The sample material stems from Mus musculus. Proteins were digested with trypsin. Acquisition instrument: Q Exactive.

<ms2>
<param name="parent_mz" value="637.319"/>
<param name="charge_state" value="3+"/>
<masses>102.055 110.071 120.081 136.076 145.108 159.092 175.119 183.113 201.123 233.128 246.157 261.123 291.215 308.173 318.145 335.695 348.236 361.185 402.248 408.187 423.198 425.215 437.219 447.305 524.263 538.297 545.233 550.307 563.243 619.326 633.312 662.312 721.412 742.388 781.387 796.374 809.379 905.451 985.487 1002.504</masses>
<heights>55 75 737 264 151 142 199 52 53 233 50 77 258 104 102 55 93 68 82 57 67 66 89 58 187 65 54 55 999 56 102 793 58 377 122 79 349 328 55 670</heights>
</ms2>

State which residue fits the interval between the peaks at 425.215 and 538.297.
Gap: 113.082 | Match: leucine or isoleucine (L/I) | Residue mass: 113.084

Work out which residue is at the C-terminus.
R, arginine.

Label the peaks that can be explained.
175.119 = y1 +R, 425.215 = y3 +YS, 538.297 = y4 +L, 742.388 = y6 +GF, 905.451 = y7 +Y, 1002.504 = y8 +P, 246.157 = b1 +[iTRAQ4plex]-T, 361.185 = b2 +D, 563.243 = b4 +SD, 662.312 = b5 +V, 809.379 = b6 +F, 408.187 = y3-NH3, 985.487 = y8-NH3, 545.233 = b4-H2O, 781.387 = a6, 233.128 = PY-CO internal, 261.123 = PY internal, 318.145 = PYG internal, 120.081 = imm(F), 136.076 = imm(Y), 145.108 = cleaved tag

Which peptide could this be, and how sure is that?
1. [iTRAQ4plex]-TDSDVFVPYGFLYSR (99%)

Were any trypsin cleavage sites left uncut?
Count: 0.

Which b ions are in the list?
b1, b2, b4, b5 and b6.

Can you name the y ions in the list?
y1, y3, y4, y6, y7 and y8.